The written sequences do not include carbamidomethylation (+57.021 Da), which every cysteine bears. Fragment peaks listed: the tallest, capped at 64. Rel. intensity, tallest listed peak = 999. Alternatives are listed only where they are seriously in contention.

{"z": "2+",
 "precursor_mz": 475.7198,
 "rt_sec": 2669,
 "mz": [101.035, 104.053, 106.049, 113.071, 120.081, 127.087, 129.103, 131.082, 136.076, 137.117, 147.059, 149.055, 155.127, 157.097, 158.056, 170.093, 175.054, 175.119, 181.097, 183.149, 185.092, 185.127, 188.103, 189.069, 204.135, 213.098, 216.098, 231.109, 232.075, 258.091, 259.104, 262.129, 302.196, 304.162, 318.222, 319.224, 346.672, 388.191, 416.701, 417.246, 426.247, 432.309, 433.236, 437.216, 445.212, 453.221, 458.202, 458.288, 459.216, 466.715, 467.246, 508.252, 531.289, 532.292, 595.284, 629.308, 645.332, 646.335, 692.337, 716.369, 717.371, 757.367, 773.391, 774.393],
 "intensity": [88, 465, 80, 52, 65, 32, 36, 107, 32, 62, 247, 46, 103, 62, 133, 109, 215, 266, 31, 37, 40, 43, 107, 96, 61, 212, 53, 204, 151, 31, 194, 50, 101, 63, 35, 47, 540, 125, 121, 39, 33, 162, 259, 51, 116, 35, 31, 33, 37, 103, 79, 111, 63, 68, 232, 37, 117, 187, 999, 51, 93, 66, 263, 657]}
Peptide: [Carbamyl]-GGTPSAFDR
Match confidence: very strong, 99%
Other candidates: none
Modified residues: carbamylation on the N-terminus; Precursor error: -0.3 ppm; Observed mass: 949.425 Da; Order not shown by the fragments: F7-D8
Marked peaks: 101.035 = b1; 120.081 = imm F; 158.056 = b2; 175.119 = y1; 231.109 = a3; 259.104 = b3; 346.672 = y6 2+; 388.191 = y7-H2O 2+; 416.701 = y8-H2O 2+; 437.216 = y3; 466.715 = precursor-H2O 2+; 508.252 = y4; 595.284 = y5; 692.337 = y6

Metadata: Origin (species): Homo sapiens. Digestion of the proteins employed trypsin. Spectra were acquired by HCD fragmentation.